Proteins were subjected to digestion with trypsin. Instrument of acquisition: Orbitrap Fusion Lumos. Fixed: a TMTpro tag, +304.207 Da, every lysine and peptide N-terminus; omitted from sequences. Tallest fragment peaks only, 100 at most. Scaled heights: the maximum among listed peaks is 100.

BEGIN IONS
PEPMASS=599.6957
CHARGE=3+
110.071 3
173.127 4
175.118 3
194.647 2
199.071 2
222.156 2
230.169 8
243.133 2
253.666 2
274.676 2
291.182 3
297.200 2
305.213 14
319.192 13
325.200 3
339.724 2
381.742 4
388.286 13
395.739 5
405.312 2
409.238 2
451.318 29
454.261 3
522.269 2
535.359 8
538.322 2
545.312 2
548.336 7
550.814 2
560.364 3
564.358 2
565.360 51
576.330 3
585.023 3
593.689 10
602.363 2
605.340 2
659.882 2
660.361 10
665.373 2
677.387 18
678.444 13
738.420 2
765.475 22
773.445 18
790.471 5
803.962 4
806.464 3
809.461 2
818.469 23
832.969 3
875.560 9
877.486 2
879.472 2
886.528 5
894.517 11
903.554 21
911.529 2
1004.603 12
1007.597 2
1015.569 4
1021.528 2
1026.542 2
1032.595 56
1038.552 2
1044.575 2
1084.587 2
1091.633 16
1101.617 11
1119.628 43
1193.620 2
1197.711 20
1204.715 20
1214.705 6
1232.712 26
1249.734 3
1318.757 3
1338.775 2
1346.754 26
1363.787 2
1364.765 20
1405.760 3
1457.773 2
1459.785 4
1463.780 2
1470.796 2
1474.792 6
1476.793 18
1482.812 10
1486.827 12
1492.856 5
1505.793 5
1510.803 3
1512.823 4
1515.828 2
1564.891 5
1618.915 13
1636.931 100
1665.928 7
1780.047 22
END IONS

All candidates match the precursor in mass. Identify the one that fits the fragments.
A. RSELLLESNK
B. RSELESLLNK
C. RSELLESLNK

Answer: C, RSELLESLNK.

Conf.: near certain
Annotated peaks: y1 (451.318); y2 (565.360); y3 (678.444); y3²⁺ (339.724); y4 (765.475); y5 (894.517); y6 (1007.597); y8 (1249.734); b2²⁺ (274.676); b3 (677.387); b4 (790.471); b4²⁺ (395.739); b5 (903.554); b6 (1032.595); b7 (1119.628); b8 (1232.712); b9 (1346.754); y2-NH3 (548.336); y5-NH3 (877.486); y9-H2O (1318.757); y9-H2O²⁺ (659.882); b3-NH3 (660.361); b4-NH3 (773.445); b5-NH3 (886.528); b6-NH3 (1015.569); b7-H2O (1101.617); b8-H2O (1214.705); b9-NH3²⁺ (665.373); a5 (875.560); a6 (1004.603); a7 (1091.633); a8 (1204.715); precursor-H2O³⁺ (593.689); internal-EL (243.133); cleaved tag (305.213)